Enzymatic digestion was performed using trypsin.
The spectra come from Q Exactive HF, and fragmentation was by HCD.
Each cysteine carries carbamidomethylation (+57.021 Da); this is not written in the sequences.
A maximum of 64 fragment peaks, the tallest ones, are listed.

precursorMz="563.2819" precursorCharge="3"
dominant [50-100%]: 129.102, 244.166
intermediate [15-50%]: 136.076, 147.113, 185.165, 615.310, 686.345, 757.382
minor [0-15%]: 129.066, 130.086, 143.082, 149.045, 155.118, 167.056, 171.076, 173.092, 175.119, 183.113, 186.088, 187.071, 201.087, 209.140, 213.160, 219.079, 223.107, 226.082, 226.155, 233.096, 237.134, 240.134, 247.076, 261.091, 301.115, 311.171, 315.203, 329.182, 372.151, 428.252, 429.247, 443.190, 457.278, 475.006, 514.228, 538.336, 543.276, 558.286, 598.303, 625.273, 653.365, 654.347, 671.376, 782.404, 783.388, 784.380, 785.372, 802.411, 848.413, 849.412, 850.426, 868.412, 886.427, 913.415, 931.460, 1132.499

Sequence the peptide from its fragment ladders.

Neutral mass 1686.824 Da (precursor m/z 563.2819, 3+).

In the y series, reading runs from the C-terminus and begins at water plus a proton (19.018):
y1 147.113: +128.095 = K
y2 244.166: +97.053 = P
y3 315.203: +71.037 = A
y4 429.247: +114.044 = N
y5 558.286: +129.039 = E
y6 615.310: +57.024 = G
y7 686.345: +71.035 = A
y8 757.382: +71.037 = A
y9 886.427: +129.045 = E
y11 1132.499: +246.072 = a mass that would fit D + M
Gap between the last y ion and the whole peptide (MH+): 555.33 = a stretch that the mass alone does not identify

b ladder, read from the N-terminal end, beginning with a proton (1.007):
b(n) 329.182: +328.175 = a stretch that the mass alone does not identify
b(n) 457.278: +128.096 = K
b(n) 671.376: +214.098 = a mass that would fit D + V
b(n) 802.411: +131.035 = M
b(n) 931.460: +129.049 = E

b 457.278 plus y 1132.499 differs from the neutral mass plus two protons by 99.06 = V
b 671.376 plus y 1132.499 differs from the neutral mass plus two protons by 115.04 = D

So far the sequence reads (328.175 Da)KVDMEAAGENAPK, with masses in place of the unread parts.

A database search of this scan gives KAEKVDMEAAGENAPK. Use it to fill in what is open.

KAE weighs 328.175, for the gap of 328.175.
The whole peptide comes to 1686.825 Da, against 1686.824 measured.

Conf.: confident
Fragment matches: 147.113 = y1; 244.166 = y2; 315.203 = y3; 429.247 = y4; 558.286 = y5; 615.310 = y6; 686.345 = y7; 757.382 = y8; 886.427 = y9; 1132.499 = y11; 329.182 = b3; 457.278 = b4; 671.376 = b6; 802.411 = b7; 931.460 = b8; 129.102 = y1-H2O; 130.086 = y1-NH3; 226.155 = y2-H2O; 868.412 = y9-H2O; 183.113 = b2-NH3; 311.171 = b3-H2O; 538.336 = b5-H2O; 653.365 = b6-H2O; 654.347 = b6-NH3; 129.066 = internal-AG; 143.082 = internal-AA; 173.092 = internal-AE-CO; 186.088 = internal-NA; 187.071 = internal-GE; 201.087 = internal-AE; 219.079 = internal-DM-CO; 233.096 = internal-ME-CO; 247.076 = internal-DM; 261.091 = internal-ME; 301.115 = internal-GEN; 372.151 = internal-AGEN; 428.252 = internal-AEKV